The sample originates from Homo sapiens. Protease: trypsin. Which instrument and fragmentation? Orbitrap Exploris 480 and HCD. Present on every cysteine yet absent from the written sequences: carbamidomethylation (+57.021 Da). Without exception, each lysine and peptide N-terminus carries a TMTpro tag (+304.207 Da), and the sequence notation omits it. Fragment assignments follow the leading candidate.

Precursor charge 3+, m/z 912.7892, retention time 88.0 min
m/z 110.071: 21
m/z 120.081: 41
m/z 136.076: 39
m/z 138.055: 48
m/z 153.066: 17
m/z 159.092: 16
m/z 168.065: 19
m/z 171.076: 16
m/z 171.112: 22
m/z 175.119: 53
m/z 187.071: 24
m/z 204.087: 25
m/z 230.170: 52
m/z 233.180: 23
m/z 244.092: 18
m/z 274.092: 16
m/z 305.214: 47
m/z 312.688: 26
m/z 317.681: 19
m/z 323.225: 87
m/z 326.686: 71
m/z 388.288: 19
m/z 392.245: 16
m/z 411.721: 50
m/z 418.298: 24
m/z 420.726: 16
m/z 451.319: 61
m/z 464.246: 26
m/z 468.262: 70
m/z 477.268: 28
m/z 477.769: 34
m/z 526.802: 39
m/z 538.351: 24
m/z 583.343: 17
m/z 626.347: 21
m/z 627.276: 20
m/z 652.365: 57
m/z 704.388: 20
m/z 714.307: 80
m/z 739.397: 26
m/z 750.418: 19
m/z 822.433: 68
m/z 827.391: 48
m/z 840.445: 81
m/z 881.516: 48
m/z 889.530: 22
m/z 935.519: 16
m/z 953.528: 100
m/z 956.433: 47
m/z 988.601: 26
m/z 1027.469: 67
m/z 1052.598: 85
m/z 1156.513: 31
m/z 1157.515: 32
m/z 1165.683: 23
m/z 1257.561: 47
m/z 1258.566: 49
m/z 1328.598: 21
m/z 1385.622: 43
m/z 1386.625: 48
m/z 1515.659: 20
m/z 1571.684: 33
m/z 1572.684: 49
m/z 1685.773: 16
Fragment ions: 175.119 -> y1 +R, 464.246 -> y4 +TST, 627.276 -> y5 +M[Dioxidation], 714.307 -> y6 +S, 827.391 -> y7 +I, 956.433 -> y8 +E, 1027.469 -> y9 +A, 1156.513 -> y10 +E, 1257.561 -> y11 +T, 1328.598 -> y12 +A, 1385.622 -> y13 +G, 1571.684 -> y15 +GE, 652.365 -> b3 +M[Oxidation]TV, 739.397 -> b4 +S, 840.445 -> b5 +T, 953.528 -> b6 +L, 1052.598 -> b7 +V, 1165.683 -> b8 +L, 822.433 -> b5-H2O, 889.530 -> b6-CH4SO, 935.519 -> b6-H2O, 988.601 -> b7-CH4SO, 171.112 -> int(LG), 187.071 -> int(GE), 244.092 -> int(GEG), 305.214 -> tag ion, 1157.515 -> y10 M+1, 1258.566 -> y11 M+1, 1386.625 -> y13 M+1, 1572.684 -> y15 M+1
Plausible peptides:
* M[Oxidation]TVSTLVLGEGATEAEISM[Dioxidation]TSTR [0.90]
Theoretical neutral mass: 2735.3530 Da | Precursor mass error: -2.6 ppm | Bond coverage: 17 of 22 | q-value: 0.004 | Species: Homo sapiens | Observed mass: 2735.346 Da